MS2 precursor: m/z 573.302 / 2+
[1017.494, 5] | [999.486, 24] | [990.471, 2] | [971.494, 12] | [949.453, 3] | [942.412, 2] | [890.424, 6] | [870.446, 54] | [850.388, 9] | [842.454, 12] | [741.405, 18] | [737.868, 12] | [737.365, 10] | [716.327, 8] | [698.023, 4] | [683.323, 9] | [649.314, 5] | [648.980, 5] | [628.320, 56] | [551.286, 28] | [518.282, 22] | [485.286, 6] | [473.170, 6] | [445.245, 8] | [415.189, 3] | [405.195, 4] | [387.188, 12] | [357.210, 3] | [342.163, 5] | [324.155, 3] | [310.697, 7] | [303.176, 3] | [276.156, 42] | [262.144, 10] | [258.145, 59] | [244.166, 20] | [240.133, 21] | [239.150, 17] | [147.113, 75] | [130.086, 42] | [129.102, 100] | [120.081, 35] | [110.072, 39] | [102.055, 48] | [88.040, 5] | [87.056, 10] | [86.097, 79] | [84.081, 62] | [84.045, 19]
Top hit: VRWADLEEK (99%)
PTMs: none
Monoisotopic mass: 1144.5877 Da
Backbone bonds with an ion: 5 of 8
Source protein: YLP motif-containing protein 1 (Ylpm1, Q9R0I7)
Protein's organism: Mus musculus
Measured neutral mass: 1144.589 Da
Stretches of unproven order: V1-R2, W3-D5
Interpreted peaks:
84.045 imm(E-H2O)
84.081 imm(K-NH3)
86.097 imm(L/I)
88.040 imm(D)
102.055 imm(E)
129.102 y1-H2O+
130.086 y1-NH3+
147.113 y1+
239.150 b2-NH3+
258.145 y2-H2O+
276.156 y2+
387.188 y3-H2O+
405.195 y3+
518.282 y4+
628.320 b5+
741.405 b6+
842.454 a7+
870.446 b7+
890.424 y7+
971.494 a8+
999.486 b8+

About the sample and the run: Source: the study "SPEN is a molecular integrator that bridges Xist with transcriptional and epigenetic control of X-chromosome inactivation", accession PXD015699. The sample was sourced from Mus musculus. The proteins had been digested by trypsin. Fragmentation: HCD; instrument: Q Exactive HF-X.